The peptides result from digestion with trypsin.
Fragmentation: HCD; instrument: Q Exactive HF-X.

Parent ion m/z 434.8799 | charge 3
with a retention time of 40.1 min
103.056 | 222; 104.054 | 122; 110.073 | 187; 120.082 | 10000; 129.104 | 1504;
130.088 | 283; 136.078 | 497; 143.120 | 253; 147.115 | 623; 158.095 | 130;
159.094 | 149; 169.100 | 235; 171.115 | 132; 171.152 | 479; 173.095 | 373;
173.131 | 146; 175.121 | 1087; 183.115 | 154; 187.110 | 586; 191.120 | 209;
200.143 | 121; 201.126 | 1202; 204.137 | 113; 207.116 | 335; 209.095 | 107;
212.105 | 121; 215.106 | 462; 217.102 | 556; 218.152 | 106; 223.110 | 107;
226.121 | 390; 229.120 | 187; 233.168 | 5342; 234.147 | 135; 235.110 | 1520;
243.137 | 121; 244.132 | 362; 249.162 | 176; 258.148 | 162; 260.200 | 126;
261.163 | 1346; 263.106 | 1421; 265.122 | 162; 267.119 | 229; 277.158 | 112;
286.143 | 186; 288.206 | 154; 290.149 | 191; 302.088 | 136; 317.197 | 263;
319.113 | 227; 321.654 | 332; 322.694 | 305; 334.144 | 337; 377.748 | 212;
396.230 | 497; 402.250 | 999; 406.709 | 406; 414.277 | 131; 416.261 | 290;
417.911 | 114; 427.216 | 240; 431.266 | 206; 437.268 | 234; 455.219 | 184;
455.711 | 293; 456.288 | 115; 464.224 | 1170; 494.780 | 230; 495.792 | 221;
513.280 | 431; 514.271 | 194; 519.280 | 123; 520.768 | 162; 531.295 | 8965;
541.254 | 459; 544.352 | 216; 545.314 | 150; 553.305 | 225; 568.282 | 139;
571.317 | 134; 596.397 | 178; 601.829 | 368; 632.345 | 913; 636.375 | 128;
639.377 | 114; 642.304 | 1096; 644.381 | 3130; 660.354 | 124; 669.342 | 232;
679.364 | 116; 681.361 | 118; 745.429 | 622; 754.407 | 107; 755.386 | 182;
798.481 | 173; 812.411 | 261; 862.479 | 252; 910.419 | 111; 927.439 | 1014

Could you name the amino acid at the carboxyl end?
R (arginine).

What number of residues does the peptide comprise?
11 residues.

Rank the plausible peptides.
FDIN(deam)GITNHDR, probability 0.99

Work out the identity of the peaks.
110.073 = Imm-H; 120.082 = Imm-F; 158.095 = y(1)-NH3; 175.121 = y(1); 235.110 = a(2); 263.106 = b(2); 286.143 = int. IN(deam)G; 290.149 = y(2); 321.654 = y(5)++; 406.709 = y(7)++; 455.219 = y(8)-H2O++; 455.711 = y(8)-NH3++; 464.224 = y(8)++; 520.768 = y(9)++; 541.254 = y(4); 642.304 = y(5); 755.386 = y(6); 812.411 = y(7); 910.419 = y(8)-NH3; 927.439 = y(8)

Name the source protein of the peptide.
Replication-associated protein (C122C_0155, A0ABM9V4Y4, Leuconostoc gasicomitatum), residues 241 to 251.

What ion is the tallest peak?
Peak m/z 120.082 -> Imm-F: the immonium ion of phenylalanine.

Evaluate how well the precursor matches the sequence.
m/z calculated: 434.8740. Resulting error: +13.7 ppm.

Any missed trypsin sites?
None were missed.